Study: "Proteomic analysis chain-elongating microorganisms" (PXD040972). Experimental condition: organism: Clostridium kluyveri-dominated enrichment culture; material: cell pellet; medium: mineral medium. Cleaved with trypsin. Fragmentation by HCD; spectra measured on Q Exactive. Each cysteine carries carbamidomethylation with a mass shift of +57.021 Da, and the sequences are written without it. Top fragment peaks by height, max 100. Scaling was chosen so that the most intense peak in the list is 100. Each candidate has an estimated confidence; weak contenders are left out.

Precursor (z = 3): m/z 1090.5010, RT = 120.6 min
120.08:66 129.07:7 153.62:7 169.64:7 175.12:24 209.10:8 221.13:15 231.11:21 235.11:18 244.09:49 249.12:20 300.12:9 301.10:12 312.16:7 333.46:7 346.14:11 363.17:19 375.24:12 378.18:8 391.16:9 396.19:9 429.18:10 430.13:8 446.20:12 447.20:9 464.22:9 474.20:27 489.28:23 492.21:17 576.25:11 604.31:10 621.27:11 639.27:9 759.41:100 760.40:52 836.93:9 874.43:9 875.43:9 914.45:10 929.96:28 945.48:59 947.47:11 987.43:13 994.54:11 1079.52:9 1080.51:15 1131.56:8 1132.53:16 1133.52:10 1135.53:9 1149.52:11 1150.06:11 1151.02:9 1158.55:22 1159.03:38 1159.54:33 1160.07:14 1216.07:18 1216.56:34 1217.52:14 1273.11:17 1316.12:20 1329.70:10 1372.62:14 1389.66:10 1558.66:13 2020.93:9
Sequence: AGDFTFSIDGTNADADRADVVADANGVN(+0.98)NTVR
Match confidence: 75%
Close rivals: AGDFTFSIDGTNADADRADVVADAN(+0.98)GVNNTVR (confidence 20%)
The doubt is over which residue is modified.
Precursor neutral mass: 3268.481 Da
Assigned peaks (top candidate): 120.08 (immonium F); 129.07 (b_2+); 175.12 (y_1+); 221.13 (internal FT-CO); 231.11 (internal FT-H2O); 235.11 (internal FS); 244.09 (b_3+); 249.12 (internal FT); 363.17 (a_4+); 375.24 (y_3+); 378.18 (internal FTF-H2O); 391.16 (b_4+); 396.19 (internal FTF); 474.20 (b_5-H2O+); 489.28 (y_4+); 492.21 (b_5+); 604.31 (y_5+); 621.27 (b_6-H2O+); 639.27 (b_6+); 760.40 (y_7+); 874.43 (y_8+); 875.43 (y_8+ iso1); 945.48 (y_9+); 1079.52 (y_21++); 1131.56 (y_11+); 1149.52 (y_23-H2O++); 1158.55 (y_23++); 1216.07 (y_24++); 1316.12 (y_26++); 1329.70 (y_13+); 1389.66 (y_27++)